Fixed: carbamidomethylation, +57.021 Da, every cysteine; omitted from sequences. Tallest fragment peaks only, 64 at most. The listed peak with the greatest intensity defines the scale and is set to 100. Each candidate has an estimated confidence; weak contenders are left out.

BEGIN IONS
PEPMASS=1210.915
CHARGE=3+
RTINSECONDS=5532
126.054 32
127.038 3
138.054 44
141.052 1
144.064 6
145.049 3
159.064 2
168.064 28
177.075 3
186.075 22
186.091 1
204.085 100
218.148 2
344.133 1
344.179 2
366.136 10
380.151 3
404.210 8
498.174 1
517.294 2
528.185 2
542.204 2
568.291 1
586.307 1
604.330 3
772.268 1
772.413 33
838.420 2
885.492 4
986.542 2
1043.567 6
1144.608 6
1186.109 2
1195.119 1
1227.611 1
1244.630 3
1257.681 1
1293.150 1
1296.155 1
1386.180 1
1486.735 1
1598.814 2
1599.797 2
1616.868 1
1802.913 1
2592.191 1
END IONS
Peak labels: no assignments
Suggested sequence: no reliable match

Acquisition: The sample analysed here came from Marchantia polymorpha. Digestion enzyme: trypsin. Which instrument and fragmentation? Q Exactive Plus and HCD.